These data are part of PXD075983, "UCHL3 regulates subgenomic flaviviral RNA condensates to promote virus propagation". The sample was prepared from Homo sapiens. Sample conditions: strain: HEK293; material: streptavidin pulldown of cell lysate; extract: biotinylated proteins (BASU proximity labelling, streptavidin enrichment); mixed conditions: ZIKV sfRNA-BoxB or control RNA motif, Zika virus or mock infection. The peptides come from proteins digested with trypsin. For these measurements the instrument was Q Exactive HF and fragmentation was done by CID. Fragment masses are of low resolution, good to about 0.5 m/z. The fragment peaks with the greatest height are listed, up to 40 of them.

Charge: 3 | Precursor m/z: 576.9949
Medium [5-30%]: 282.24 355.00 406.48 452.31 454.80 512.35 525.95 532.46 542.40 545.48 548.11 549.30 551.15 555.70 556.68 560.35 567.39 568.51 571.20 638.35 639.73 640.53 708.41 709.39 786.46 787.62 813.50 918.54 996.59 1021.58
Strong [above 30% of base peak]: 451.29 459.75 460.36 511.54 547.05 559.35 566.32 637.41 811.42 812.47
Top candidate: RHEQFIPIAADK(tmtpro), confident, 99%
Chemical formula: C72[13C]7H126N20[15N]2O21 | Calculated mass: 1727.9643 Da | Share of listed intensity explained: 70% | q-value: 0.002 | Taxon: Homo sapiens | Neutral mass: 1727.963 Da | Order not fixed by the main ion series: R1-Q4, F5-I6
Marked peaks: 451.29 y1, 566.32 y2, 637.41 y3, 708.41 y4, 355.00 y4(2+), 918.54 y6, 459.75 y6(2+), 551.15 b4, 811.42 b6, 406.48 b6(2+), 454.80 b7(2+), 1021.58 b8, 511.54 b8(2+), 547.05 b9(2+), 639.73 b11(2+), 571.20 precursor-H2O(3+), 452.31 y1 13C, 567.39 y2 13C, 638.35 y3 13C, 709.39 y4 13C, 812.47 b6 13C